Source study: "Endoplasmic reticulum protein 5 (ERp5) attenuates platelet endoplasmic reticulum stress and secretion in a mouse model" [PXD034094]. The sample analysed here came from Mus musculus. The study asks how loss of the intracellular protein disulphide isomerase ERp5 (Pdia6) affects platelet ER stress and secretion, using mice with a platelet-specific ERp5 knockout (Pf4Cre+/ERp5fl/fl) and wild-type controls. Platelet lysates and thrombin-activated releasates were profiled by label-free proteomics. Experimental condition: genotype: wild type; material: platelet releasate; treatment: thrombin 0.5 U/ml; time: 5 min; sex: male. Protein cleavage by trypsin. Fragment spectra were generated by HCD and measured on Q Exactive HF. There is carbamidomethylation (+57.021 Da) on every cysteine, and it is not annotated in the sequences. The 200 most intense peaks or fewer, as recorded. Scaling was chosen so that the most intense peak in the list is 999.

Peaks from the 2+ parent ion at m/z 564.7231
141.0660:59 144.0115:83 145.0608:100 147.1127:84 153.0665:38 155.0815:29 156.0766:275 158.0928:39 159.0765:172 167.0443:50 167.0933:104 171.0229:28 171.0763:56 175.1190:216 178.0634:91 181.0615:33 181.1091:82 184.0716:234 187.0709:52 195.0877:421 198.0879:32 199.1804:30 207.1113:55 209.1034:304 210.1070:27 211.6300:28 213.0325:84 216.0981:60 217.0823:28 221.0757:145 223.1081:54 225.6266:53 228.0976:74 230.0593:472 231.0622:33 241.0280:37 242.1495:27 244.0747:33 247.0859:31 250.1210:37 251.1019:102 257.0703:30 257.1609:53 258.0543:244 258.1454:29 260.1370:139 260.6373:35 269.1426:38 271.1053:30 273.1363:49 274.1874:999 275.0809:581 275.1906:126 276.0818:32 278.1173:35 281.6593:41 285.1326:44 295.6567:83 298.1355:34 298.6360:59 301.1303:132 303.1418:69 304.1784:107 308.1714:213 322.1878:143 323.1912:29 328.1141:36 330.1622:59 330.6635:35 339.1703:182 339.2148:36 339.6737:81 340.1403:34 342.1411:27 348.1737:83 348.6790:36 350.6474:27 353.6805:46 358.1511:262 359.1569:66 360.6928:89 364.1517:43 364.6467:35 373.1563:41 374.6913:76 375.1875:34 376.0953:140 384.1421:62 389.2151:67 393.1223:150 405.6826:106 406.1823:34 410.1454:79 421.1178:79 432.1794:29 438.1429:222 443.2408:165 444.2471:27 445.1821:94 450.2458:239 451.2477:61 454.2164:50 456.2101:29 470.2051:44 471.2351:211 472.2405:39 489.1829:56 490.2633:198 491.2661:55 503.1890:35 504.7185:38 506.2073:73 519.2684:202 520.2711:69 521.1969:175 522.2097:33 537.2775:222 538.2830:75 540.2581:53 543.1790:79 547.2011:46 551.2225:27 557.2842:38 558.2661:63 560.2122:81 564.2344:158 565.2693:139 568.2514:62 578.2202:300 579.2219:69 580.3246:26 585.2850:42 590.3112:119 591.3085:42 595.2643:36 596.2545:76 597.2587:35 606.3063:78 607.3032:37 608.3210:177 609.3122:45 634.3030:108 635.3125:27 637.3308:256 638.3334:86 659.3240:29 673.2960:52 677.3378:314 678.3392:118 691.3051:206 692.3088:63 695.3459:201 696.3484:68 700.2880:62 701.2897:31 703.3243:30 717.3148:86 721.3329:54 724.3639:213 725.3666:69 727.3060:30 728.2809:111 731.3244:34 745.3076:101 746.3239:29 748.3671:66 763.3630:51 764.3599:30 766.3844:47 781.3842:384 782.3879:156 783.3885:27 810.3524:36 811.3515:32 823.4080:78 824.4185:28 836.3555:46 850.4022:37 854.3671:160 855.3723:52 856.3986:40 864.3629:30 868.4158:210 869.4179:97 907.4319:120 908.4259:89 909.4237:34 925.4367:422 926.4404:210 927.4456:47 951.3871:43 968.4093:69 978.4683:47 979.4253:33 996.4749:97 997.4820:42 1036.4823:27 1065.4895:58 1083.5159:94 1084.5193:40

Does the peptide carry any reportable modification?
No, nothing to report.

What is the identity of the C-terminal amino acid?
Aspartate, i.e. D.

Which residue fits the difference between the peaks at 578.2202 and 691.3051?
That is a gap of 113.0849, so it matches leucine or isoleucine (L/I) (residue mass 113.0841).

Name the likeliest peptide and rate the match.
CNYLGHYSD (confidence 0.99)

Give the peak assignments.
- y(2), 221.08
- a(2), 247.09
- b(2)-18, 257.07
- b(2)-17, 258.05
- b(2), 275.08
- b(2) isotope, 276.08
- b(6)-18(2+), 364.15
- b(6)-17(2+), 364.65
- b(6)(2+), 373.16
- y(3), 384.14
- a(3), 410.15
- b(3)-17, 421.12
- b(3), 438.14
- y(4)-18, 503.19
- y(4), 521.20
- b(4), 551.22
- y(5)-18, 560.21
- y(5), 578.22
- y(5) isotope, 579.22
- y(6)-18, 673.30
- y(6), 691.31
- y(6) isotope, 692.31
- a(6), 717.31
- b(6)-17, 728.28
- b(6), 745.31
- y(7)-18, 836.36
- y(7), 854.37
- y(7) isotope, 855.37
- y(8)-17, 951.39
- y(8), 968.41

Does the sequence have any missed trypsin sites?
Count: 0.

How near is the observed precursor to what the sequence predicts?
Computed m/z 564.7244, giving -2.3 ppm error.

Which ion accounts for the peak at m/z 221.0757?
At m/z 221.0757 the ion is y(2), which denotes the last 2 residues (SD), charge 1+.